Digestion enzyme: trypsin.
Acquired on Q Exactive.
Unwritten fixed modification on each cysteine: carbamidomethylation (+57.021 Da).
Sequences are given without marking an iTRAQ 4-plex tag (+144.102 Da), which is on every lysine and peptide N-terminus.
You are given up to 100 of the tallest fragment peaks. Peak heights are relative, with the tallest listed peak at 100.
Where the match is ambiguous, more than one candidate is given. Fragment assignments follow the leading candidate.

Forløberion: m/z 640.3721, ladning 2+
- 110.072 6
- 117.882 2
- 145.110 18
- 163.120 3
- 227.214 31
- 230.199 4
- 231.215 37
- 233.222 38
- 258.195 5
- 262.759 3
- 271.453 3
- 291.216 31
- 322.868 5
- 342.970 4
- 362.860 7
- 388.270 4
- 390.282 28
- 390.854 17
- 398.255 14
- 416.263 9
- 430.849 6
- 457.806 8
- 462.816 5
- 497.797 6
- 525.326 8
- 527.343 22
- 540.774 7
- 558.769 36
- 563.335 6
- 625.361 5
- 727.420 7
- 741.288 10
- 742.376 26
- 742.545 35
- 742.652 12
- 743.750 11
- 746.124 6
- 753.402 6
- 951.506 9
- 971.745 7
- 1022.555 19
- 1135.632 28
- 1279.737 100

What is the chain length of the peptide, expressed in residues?
9 residues.

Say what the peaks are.
291.216,y1+ +K
390.282,y2+ +V
527.343,y3+ +H
727.420,y5+ +AE
951.506,y7+ +SH
1022.555,y8+ +A
258.195,b1+ +I
416.263,b3+ +AS
753.402,b6+ +HAE
398.255,b3-H2O+
230.199,a1+
388.270,a3+
1279.737,prec+
110.072,imm H
145.110,tag ion

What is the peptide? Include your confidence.
IASHAEHVK, probability 99%

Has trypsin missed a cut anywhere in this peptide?
Missed cleavages: none.